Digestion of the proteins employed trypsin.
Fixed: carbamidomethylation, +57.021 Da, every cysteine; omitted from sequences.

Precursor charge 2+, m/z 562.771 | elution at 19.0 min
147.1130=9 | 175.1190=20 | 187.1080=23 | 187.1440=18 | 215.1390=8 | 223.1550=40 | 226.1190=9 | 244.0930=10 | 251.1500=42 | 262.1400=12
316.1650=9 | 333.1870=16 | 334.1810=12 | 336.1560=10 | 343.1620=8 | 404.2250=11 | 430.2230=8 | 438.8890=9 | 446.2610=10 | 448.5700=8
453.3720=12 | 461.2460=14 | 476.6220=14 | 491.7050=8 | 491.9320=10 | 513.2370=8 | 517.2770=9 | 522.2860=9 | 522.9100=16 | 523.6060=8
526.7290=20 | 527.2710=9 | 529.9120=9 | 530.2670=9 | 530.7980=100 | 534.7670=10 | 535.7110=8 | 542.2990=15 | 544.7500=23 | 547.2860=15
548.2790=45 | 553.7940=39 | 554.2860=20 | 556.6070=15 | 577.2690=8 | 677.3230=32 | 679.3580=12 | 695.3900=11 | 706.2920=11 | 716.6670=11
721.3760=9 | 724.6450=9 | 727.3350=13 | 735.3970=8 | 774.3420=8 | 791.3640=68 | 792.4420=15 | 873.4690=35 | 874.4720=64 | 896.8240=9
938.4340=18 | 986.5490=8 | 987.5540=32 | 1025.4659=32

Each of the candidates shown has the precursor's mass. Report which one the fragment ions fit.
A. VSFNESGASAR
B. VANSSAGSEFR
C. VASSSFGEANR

Best fit: A
For the b and y ions, the match counts are 11 for A, 4 for B and 3 for C.

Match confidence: 99%
Fragment matches:
791.36,y8
548.28,y6
677.32,y7
1025.47,y10
187.11,b2
175.12,y1
938.43,y9
333.19,y3
461.25,y5
404.23,y4
530.27,y6-H2O
316.17,b3-H2O
774.34,b8-H2O
513.24,y10²⁺